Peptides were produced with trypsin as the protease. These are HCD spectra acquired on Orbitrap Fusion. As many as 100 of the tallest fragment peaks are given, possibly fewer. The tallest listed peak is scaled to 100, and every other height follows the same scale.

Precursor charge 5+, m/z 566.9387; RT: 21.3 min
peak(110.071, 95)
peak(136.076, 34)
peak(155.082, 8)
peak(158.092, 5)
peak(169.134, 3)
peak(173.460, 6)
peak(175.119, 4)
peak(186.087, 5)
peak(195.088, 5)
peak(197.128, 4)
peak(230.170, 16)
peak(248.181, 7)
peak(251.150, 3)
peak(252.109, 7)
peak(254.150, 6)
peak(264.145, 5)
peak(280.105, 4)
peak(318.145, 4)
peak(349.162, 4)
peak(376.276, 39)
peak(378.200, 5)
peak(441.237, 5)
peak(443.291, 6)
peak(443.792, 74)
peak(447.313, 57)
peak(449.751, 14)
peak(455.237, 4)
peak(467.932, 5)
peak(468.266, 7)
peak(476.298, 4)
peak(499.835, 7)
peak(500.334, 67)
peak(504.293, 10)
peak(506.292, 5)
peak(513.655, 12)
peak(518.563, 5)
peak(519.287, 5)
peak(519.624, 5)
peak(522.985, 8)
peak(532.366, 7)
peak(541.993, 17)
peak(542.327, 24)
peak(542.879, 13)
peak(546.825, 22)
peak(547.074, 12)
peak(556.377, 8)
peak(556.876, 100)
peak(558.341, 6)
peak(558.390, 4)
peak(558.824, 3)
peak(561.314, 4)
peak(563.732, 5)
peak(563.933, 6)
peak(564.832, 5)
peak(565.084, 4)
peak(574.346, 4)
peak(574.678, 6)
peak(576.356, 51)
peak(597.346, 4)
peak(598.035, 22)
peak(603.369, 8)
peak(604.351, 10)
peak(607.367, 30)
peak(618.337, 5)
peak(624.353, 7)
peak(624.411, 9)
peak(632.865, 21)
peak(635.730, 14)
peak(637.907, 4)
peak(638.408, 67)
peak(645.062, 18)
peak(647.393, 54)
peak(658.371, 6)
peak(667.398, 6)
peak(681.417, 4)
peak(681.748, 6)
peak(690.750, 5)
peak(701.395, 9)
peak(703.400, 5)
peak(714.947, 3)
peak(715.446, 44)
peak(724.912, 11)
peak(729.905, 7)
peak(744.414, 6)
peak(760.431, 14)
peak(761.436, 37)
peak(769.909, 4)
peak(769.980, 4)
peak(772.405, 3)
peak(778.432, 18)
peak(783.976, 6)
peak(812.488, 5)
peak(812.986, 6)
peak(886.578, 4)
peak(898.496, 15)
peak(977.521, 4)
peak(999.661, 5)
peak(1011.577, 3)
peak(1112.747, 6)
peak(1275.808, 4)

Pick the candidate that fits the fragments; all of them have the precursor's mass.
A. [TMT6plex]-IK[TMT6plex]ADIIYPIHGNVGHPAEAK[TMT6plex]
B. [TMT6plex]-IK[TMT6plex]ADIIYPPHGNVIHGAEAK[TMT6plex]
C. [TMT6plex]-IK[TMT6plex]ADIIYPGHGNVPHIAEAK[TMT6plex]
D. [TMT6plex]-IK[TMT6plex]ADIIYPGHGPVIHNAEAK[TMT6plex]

Answer: D
Matched b and y ion counts: 15 for A, 15 for B, 24 for C and 33 for D.

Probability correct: 99%
Peaks accounted for:
- y1, 376.276
- y2, 447.313
- y3, 576.356
- y4, 647.393
- y5, 761.436
- y6, 898.496
- y6^2, 449.751
- y7, 1011.577
- y7^2, 506.292
- y9^2, 604.351
- y10^2, 632.865
- y11^2, 701.395
- y11^3, 467.932
- y12^2, 729.905
- y13^2, 778.432
- y13^3, 519.287
- b4, 886.578
- b4^2, 443.792
- b5, 999.661
- b5^2, 500.334
- b6, 1112.747
- b6^2, 556.876
- b7, 1275.808
- b7^2, 638.408
- b9^2, 715.446
- b10^2, 783.976
- b10^3, 522.985
- b11^2, 812.488
- b11^3, 541.993
- b12^3, 574.346
- b13^3, 607.367
- b14^3, 645.062
- b15^3, 690.750
- y3-H2O, 558.341
- y5-NH3, 744.414
- y6-NH3^2, 441.237
- y8-H2O^2, 546.825
- y10-NH3^2, 624.353
- int. PG, 155.082
- int. NA-CO, 158.092
- int. PV-CO, 169.134
- int. NA, 186.087
- int. GH, 195.088
- int. PV, 197.128
- int. IH, 251.150
- int. HN, 252.109
- int. GPV, 254.150
- int. YPG, 318.145
- int. PGHG, 349.162
- int. PVIHN, 561.314
- immonium H, 110.071
- immonium Y, 136.076
- intact tag, 230.170
- y11^3 isotope, 468.266
- y13^3 isotope, 519.624
- b11^3 isotope, 542.327
- b12^3 isotope, 574.678
- b11^2 isotope, 812.986